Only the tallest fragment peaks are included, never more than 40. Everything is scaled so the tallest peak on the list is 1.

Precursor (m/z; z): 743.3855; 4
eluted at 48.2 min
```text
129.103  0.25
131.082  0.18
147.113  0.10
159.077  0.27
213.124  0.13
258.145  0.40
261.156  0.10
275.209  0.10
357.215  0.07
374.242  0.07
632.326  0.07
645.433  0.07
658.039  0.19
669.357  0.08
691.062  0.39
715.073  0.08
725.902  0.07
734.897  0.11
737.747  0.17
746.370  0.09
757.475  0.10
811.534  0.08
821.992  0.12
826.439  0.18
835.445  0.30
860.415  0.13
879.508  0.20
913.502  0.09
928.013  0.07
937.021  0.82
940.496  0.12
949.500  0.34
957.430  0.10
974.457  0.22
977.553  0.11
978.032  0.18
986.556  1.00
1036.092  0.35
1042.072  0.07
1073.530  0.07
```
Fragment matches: y(1) +K at 147.113, y(2) +N at 261.156, y(2)^2+ at 131.082, y(3) +L at 374.242, y(5) +EE at 632.326, y(6) +N at 746.370, y(7) +N at 860.415, y(8) +N at 974.457, y(9) +V at 1073.530, b(14)^2+ at 835.445, b(16)^2+ +ID at 949.500, y(1)-H2O at 129.103, y(3)-NH3 at 357.215, y(8)-NH3 at 957.430, b(11)-H2O^2+ at 669.357, b(12)-H2O^2+ at 725.902, b(14)-H2O^2+ at 826.439, b(16)-H2O^2+ at 940.496
Sequence: ETKLQDEIERILSNIDVNNNEELNK
ID confidence: strong, 90%
Other contenders: nothing close
Modified residues: none
Formula: C124H208N36O48
Error: +6.3 ppm
Share of listed intensity explained: 33%
Backbone bonds with an ion: 9 of 24
Organism: Methanococcus maripaludis
Observed mass: 2969.513 Da
Stretches of unproven order: E1-N14, I15-D16

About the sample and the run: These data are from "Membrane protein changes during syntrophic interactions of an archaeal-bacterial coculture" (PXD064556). The study covers Nitratidesulfovibrio vulgaris str. Hildenborough and Methanococcus maripaludis S2. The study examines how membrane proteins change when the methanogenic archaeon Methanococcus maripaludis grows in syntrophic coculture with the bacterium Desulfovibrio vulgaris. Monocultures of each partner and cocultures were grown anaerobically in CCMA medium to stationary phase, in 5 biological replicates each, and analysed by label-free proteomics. Enzymatic digestion was performed using trypsin. Measured on Orbitrap Exploris 480 (HCD).